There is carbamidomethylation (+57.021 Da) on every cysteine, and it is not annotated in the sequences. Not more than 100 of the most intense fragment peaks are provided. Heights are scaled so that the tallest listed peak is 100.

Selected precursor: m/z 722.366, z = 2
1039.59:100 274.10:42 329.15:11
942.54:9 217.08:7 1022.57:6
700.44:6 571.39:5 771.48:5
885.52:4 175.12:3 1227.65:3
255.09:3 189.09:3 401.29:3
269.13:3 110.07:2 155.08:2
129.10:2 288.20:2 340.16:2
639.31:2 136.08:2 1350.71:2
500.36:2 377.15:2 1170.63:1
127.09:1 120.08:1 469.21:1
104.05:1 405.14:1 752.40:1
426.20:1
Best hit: SEGMPGNAEAVILR
Reliability: confident
Mods: none
Explained intensity: 89%
Bond coverage: 12 of 13
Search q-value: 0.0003
Protein match: Transcription termination/antitermination protein NusA (nusA, A0A1B3F5M3)
Organism: Enterobacter cloacae
Precursor neutral mass: 1442.717 Da
Assignments:
104.05: M immonium
127.09: PG-CO internal
155.08: PG internal
175.12: y1
189.09: a2
217.08: b2
269.13: PGN internal
274.10: b3
288.20: y2
340.16: PGNA internal
377.15: a4
401.29: y3
405.14: b4
469.21: PGNAE internal
500.36: y4
571.39: y5
700.44: y6
771.48: y7
885.52: y8
942.54: y9
1022.57: y10-NH3
1039.59: y10
1170.63: y11
1227.65: y12

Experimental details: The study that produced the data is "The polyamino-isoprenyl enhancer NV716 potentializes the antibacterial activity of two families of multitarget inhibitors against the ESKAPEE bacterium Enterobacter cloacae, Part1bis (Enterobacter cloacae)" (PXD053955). Sample origin: Enterobacter cloacae. Recorded for this sample: strain: ATCC 23355; material: cell lysate; extract: streptavidin enrichment of click-labelled proteins. Proteins were digested with trypsin. The mass spectrometer used for acquisition was Q Exactive Plus. Peaks come from MaxQuant's processed lists, in which most multiply charged fragments are given as 1+.